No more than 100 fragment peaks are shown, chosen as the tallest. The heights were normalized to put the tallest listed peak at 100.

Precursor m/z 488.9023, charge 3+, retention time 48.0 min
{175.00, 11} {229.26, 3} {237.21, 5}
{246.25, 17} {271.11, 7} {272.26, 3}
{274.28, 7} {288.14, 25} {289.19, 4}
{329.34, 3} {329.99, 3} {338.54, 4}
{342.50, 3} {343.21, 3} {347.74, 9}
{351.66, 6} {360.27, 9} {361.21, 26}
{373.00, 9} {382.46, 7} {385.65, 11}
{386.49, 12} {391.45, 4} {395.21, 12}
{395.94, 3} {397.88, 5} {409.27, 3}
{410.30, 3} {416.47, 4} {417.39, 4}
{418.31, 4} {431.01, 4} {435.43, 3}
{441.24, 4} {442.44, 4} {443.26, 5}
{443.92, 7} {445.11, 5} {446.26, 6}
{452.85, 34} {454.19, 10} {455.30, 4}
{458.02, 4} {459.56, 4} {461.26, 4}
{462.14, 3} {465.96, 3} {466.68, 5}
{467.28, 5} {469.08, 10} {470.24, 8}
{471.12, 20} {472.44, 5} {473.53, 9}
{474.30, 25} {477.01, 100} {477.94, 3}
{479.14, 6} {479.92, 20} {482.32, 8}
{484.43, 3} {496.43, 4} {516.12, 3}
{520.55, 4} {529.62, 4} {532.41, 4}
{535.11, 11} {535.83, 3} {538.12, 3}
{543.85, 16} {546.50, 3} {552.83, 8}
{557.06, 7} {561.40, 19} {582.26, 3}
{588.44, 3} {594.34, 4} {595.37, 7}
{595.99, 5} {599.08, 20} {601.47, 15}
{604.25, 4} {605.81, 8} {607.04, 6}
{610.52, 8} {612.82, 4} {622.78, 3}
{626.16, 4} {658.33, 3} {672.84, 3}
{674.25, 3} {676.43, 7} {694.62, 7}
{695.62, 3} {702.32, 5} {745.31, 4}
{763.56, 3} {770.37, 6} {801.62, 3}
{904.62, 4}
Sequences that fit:
  VHFGFNSDSLDAR [very high]
PTMs: none; Theoretical neutral mass: 1463.6793 Da; Precursor mass error: +3.9 ppm; Species: Acidithiobacillus caldus; Neutral mass: 1463.685 Da
Peak annotations: 175.00 is y1 | 246.25 is y2 | 361.21 is y3 | 474.30 is y4 | 561.40 is y5 | 676.43 is y6 | 237.21 is b2 | 441.24 is b4 | 588.44 is b5 | 702.32 is b6 | 395.21 is b7^2+ | 452.85 is b8^2+ | 605.81 is y11-H2O^2+ | 386.49 is b7-H2O^2+ | 543.85 is b10-H2O^2+ | 601.47 is b11-H2O^2+

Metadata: Organism(s): Acidithiobacillus caldus. Acetone-precipitated proteins dissolved in urea/thiourea, reduced with DTT, alkylated with iodoacetamide, digested with LysC then trypsin, desalted on STAGE tips; nano-LC with a 180 min gradient, Orbitrap MS/MS, positive mode, data-dependent acquisition. The sample: strain: DSM 8584; genome: GCF_000175575.2; setting: axenic continuous culture, 38 °C; medium: Mackintosh basal salt medium with 5 mM potassium tetrathionate, pH 2.0. Enzyme used for proteolysis: trypsin. Fragment spectra were generated by CID and measured on LTQ Orbitrap Elite. Low-resolution MS/MS; allow 0.5 m/z on fragment masses.